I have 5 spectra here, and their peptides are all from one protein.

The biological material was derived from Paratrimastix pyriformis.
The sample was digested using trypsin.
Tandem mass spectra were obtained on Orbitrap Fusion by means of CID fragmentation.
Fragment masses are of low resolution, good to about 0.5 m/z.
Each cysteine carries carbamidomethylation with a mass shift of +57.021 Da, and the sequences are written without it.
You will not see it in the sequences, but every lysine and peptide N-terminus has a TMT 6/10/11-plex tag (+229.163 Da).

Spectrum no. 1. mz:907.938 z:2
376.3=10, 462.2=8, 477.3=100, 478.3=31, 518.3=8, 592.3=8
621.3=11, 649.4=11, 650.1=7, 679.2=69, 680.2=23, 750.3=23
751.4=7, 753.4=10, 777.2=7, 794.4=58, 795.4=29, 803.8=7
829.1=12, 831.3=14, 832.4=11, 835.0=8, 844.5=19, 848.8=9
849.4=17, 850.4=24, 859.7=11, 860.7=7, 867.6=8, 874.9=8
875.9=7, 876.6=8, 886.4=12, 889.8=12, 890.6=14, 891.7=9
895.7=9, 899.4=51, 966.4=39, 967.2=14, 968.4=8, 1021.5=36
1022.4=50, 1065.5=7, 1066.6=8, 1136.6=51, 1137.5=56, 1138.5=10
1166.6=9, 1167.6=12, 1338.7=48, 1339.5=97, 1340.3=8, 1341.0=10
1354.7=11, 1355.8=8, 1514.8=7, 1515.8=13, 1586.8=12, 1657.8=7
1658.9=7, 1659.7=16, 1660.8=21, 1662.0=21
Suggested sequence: ACGMTVGDDSDTK, 99%
Fragment annotation: 376.3 (y1); 477.3 (y2); 478.3 (y2 M+1); 518.3 (b3); 592.3 (y3); 621.3 (a4); 649.4 (b4); 679.2 (y4); 680.2 (y4 M+1); 750.3 (b5); 751.4 (b5 M+1); 794.4 (y5); 795.4 (y5 M+1); 831.3 (b6-H2O); 849.4 (b6); 966.4 (y7); 967.2 (y7 M+1); 1021.5 (b8); 1065.5 (y8); 1136.6 (b9); 1166.6 (y9); 1338.7 (b11); 1354.7 (y11); 1355.8 (y11 M+1); 1514.8 (y12)

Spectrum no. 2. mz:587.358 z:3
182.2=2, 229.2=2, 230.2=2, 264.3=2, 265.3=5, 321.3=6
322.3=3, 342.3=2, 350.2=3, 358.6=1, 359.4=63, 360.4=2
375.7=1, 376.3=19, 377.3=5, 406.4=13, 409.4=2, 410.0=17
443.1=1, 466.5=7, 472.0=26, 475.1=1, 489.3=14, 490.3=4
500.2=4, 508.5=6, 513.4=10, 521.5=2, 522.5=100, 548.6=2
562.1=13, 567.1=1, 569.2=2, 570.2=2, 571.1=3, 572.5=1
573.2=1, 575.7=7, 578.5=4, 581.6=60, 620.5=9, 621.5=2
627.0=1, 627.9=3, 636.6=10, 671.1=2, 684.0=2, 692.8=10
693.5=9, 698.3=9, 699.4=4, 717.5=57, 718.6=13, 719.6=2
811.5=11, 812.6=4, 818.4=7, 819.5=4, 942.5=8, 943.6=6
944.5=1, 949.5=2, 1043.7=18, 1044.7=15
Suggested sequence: LGLGQLMTPMLK, 99%
Fragment annotation: 359.4 (y4²⁺); 376.3 (y1); 377.3 (y1 M+1); 406.4 (b6²⁺); 410.0 (y5²⁺); 472.0 (b7²⁺); 489.3 (y2); 490.3 (y2 M+1); 513.4 (b3); 522.5 (b8²⁺); 562.1 (b9-H2O²⁺); 571.1 (b9²⁺); 581.6 (prec-H2O³⁺); 620.5 (y3); 621.5 (y3 M+1); 636.6 (b10²⁺); 684.0 (b11-H2O²⁺); 692.8 (b11²⁺); 698.3 (b5); 717.5 (y4); 718.6 (y4 M+1); 811.5 (b6); 812.6 (b6 M+1); 818.4 (y5); 819.5 (y5 M+1); 942.5 (b7); 943.6 (b7 M+1); 949.5 (y6); 1043.7 (b8); 1044.7 (b8 M+1)

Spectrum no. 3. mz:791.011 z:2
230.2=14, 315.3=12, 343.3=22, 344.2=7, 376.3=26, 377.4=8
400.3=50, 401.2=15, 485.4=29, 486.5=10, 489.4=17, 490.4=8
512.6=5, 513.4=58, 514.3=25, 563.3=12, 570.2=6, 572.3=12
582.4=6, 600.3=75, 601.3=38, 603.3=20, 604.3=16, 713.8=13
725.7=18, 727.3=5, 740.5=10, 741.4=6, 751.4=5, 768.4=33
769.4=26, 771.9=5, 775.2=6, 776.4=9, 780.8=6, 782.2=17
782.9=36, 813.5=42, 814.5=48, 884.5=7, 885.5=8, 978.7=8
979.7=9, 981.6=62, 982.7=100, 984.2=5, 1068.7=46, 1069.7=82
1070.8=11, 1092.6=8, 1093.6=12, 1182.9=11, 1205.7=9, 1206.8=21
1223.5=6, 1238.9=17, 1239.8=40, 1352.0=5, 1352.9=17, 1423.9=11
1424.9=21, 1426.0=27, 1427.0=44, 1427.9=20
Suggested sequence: LGISPAPINLK, 99%
Fragment annotation: 315.3 (a1); 343.3 (b1); 376.3 (y1); 377.4 (y1 M+1); 400.3 (b2); 401.2 (b2 M+1); 485.4 (a3); 489.4 (y2); 513.4 (b3); 514.3 (b3 M+1); 572.3 (a4); 582.4 (b4-H2O); 600.3 (b4); 601.3 (b4 M+1); 603.3 (y3); 751.4 (b6-NH3); 768.4 (b6); 782.2 (prec-H2O²⁺); 782.9 (prec-NH3²⁺); 813.5 (y5); 884.5 (y6); 978.7 (b8); 981.6 (y7); 1068.7 (y8); 1092.6 (b9); 1205.7 (b10); 1238.9 (y10)

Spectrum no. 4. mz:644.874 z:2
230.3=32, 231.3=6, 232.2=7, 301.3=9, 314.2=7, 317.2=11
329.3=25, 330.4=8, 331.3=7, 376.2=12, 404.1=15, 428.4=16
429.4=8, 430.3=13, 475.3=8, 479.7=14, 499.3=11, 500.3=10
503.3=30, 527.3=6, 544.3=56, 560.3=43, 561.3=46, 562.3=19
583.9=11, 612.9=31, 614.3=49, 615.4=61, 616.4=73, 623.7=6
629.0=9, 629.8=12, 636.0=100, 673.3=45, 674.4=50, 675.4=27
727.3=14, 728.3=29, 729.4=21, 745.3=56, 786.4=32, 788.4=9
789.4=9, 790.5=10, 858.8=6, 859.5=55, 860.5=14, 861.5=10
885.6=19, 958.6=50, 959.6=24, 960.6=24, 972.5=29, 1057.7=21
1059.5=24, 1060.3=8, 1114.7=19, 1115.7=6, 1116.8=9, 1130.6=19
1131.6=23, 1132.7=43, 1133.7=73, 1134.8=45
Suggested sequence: SSVLENVVGR, 99%
Fragment annotation: 232.2 (y2); 314.2 (y3-NH3); 317.2 (b1); 376.2 (a2); 404.1 (b2); 430.3 (y4); 475.3 (a3); 503.3 (b3); 527.3 (y5-NH3); 544.3 (y5); 616.4 (b4); 636.0 (prec-H2O²⁺); 673.3 (y6); 727.3 (b5-H2O); 745.3 (b5); 786.4 (y7); 859.5 (b6); 860.5 (b6 M+1); 885.6 (y8); 958.6 (b7); 959.6 (b7 M+1); 972.5 (y9); 1057.7 (b8); 1114.7 (b9); 1115.7 (b9 M+1)

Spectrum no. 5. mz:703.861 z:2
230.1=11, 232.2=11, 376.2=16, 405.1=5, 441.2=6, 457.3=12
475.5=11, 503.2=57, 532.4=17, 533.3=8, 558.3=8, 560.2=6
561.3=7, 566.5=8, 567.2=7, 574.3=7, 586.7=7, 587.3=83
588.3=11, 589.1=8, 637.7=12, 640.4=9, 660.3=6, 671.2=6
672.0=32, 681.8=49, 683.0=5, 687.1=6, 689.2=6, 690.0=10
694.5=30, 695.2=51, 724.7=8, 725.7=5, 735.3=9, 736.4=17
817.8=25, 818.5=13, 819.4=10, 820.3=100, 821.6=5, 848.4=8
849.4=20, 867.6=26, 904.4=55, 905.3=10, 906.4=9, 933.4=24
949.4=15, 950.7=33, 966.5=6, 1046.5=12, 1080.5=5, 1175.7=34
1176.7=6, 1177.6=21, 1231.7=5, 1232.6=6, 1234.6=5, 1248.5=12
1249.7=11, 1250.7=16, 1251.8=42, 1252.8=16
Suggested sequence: GTDAMDILEGR, 99%
Fragment annotation: 232.2 (y2); 503.2 (b3); 561.3 (y10²⁺); 574.3 (b4); 587.3 (y5); 588.3 (y5 M+1); 695.2 (prec-H2O²⁺); 820.3 (b6); 904.4 (y8); 905.3 (y8 M+1); 933.4 (b7); 1046.5 (b8); 1175.7 (b9); 1176.7 (b9 M+1); 1232.6 (b10)

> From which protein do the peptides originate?
dynamin GTPase (PAPYR_3413, A0ABQ8UNK2).

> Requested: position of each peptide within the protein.
SSVLENVVGR (107-116), LGISPAPINLK (178-188), GTDAMDILEGR (278-288), LGLGQLMTPMLK (513-524), ACGMTVGDDSDTK (726-738).

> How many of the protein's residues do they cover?
That is 57 of 834 residues, so 7%.